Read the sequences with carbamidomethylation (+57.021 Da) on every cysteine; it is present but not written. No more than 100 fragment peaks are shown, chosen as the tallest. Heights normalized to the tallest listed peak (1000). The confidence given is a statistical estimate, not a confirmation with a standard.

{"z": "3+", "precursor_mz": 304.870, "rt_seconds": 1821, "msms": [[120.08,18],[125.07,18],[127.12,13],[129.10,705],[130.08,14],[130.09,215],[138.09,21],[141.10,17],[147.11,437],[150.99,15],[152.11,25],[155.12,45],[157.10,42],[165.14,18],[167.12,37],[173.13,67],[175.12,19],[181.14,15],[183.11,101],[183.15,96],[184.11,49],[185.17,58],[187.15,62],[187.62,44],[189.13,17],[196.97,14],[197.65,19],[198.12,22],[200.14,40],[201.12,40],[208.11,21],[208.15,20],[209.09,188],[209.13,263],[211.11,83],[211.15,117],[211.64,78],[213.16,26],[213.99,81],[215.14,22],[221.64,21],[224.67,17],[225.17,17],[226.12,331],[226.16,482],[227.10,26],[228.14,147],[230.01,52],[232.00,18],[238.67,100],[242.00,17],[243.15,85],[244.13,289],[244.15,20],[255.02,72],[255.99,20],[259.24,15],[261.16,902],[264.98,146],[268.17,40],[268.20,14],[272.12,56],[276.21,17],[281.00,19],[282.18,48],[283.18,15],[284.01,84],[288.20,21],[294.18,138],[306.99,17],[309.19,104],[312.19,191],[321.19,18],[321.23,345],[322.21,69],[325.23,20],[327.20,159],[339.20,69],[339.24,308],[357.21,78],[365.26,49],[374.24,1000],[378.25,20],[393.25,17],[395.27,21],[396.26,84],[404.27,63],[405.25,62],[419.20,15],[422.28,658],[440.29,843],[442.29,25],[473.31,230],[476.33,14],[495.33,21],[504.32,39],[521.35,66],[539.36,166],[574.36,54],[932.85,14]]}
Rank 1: KPLTVLNK
Reliability: high, 99%
Formula: C42H77N11O11; Intensity explained: 76%; Backbone bonds with an ion: 6 of 7; Source protein: Serine/threonine-protein kinase PLK1 (PLK1, P53350); Protein positions: 338-345
Ion assignments:
| m/z | ion |
|---|---|
| 374.24 | y3 |
| 261.16 | y2 |
| 440.29 | b4 |
| 129.10 | y1-H2O |
| 422.28 | b4-H2O |
| 226.16 | b2 |
| 147.11 | y1 |
| 321.23 | b3-H2O |
| 339.24 | b3 |
| 244.13 | y2-NH3 |
| 209.13 | b2-NH3 |
| 473.31 | y4 |
| 130.09 | y1-NH3 |
| 312.19 | int. PLT |
| 539.36 | b5 |
| 327.20 | int. VLN |
| 228.14 | int. LN |
| 294.18 | int. PLT-H2O |
| 211.15 | int. PL |
| 183.11 | int. TV-H2O |
| 183.15 | int. PL-CO |
| 243.15 | y2-H2O |
| 211.64 | b4-H2O++ |
| 357.21 | y3-NH3 |
| 322.21 | b3-NH3 |
| 173.13 | int. TV-CO |
| 521.35 | b5-H2O |
| 187.15 | int. LT-CO |
| 185.17 | int. VL-CO |
| 574.36 | y5 |
| 187.62 | y3++ |
| 200.14 | int. LN-CO |
| 201.12 | int. TV |
| 213.16 | int. VL |
| 215.14 | int. LT |
| 208.15 | b2-H2O |

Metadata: Sample: Homo sapiens. The peptides come from proteins digested with trypsin. Dissociation method: HCD.